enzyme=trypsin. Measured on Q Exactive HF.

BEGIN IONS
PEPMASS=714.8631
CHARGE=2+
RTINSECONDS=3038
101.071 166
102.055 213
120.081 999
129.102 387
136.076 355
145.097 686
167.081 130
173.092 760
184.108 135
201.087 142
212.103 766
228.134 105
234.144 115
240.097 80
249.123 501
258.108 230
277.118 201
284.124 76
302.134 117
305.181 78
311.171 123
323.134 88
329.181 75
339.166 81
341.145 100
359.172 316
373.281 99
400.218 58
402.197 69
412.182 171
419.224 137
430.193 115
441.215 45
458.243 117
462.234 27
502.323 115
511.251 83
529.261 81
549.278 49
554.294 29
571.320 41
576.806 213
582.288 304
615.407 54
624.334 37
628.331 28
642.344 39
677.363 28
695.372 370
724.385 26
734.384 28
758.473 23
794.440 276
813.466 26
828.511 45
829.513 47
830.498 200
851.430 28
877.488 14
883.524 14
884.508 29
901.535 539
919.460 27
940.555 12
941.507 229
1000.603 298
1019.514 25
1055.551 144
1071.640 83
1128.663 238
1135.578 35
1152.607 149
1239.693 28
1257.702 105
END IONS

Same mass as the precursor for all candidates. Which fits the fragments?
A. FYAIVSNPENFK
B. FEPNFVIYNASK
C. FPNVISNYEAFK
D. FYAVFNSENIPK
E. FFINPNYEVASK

B; FEPNFVIYNASK.

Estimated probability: 99%
Explained peaks: {"imm F": 120.081, "a(2)": 249.123, "y(1)-H2O": 129.102, "y(6)": 695.372, "imm Y": 136.076, "internal PNF": 359.172, "y(5)": 582.288, "y(7)": 794.440, "y(8)": 941.507, "imm E": 102.055, "y(10)²⁺": 576.806, "b(2)": 277.118, "y(10)": 1152.607, "y(9)": 1055.551, "y(4)": 419.224, "internal PNFV": 458.243, "y(2)": 234.144, "internal EPN": 341.145, "internal EPN-H2O": 323.134, "y(3)": 305.181, "y(4)-NH3": 402.197, "internal PNFVI": 571.320, "y(10)-NH3": 1135.578, "y(6)-H2O": 677.363, "internal PNFVIY": 734.384, "internal IYNA": 462.234}